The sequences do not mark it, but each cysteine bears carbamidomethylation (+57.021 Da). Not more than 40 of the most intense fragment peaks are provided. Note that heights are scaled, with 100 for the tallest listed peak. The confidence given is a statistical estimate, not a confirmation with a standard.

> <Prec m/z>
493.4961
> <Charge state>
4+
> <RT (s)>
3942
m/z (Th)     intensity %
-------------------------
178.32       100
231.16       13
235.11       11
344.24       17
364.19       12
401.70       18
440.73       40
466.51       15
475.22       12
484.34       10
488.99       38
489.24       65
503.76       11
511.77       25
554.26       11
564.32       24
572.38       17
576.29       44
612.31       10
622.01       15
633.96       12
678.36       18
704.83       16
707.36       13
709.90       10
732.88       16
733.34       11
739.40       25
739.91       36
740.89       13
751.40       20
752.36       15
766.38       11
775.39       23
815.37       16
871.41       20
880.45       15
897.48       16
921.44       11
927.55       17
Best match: GRLYGDSAEFLSVHEYK (prob. 0.99)
Elemental formula: C89H131N23O28
Share of listed intensity explained: 43%
Observed mass: 1969.955 Da
Identified fragments: 231.16: c2, 344.24: c3, 401.70: b8-H2O++, 475.22: b9++, 488.99: prec-H2O++++, 489.24: prec-NH3++++, 503.76: z8++, 511.77: y8++, 564.32: c5, 576.29: y9++, 704.83: z12++, 733.34: z13++, 766.38: c7, 775.39: c14++, 871.41: z15++, 921.44: c16++

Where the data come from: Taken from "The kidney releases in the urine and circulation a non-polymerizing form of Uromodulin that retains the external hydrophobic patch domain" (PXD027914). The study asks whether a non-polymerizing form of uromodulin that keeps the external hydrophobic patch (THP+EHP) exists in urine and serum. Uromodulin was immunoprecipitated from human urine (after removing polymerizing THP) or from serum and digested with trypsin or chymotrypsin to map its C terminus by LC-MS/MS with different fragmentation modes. Digestion protease: trypsin. Dissociation method: EThcD.